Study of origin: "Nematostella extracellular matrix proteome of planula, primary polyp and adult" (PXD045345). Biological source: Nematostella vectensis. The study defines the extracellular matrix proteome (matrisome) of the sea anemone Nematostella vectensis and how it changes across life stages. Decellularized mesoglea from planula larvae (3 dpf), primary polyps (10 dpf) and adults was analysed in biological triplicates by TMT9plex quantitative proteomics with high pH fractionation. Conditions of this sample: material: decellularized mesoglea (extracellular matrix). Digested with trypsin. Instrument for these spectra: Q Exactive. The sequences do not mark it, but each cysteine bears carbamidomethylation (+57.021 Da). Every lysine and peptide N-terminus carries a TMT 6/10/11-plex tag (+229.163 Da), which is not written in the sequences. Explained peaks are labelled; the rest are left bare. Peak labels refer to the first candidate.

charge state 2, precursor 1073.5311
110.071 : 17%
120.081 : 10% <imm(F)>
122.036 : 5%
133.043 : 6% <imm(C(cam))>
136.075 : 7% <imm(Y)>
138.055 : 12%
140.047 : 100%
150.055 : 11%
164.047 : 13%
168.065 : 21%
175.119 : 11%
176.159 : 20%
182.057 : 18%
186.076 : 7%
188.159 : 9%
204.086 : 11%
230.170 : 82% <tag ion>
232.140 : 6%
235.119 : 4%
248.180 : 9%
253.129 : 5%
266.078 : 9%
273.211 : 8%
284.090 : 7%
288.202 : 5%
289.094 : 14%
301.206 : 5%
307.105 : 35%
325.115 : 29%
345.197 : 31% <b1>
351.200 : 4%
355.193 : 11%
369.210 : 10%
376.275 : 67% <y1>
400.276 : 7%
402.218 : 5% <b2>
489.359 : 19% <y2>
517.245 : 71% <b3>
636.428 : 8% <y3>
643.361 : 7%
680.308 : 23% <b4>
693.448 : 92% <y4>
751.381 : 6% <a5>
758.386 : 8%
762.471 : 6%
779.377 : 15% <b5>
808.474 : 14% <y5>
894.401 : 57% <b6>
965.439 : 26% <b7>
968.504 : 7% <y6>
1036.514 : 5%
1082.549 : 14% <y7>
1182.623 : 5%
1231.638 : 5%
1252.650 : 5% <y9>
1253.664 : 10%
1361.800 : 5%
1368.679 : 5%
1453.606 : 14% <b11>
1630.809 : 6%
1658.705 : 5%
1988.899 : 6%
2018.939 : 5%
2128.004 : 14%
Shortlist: {"DGDYVDAVNCN[Deamidated]GFIK": "99%"}
Modified residues: deamidation on N11; Elemental formula: C88[13C]8H146N20[15N]2O31S; Precursor error: +1.0 ppm; Matched intensity: 53%; Bond coverage: 14 of 14; Protein match: Chitin-binding type-2 domain-containing protein (NEMVEDRAFT_v1g180912, A7RQV4); Position in protein: 459-473; Measured neutral mass: 2145.048 Da; Stretches of unproven order: none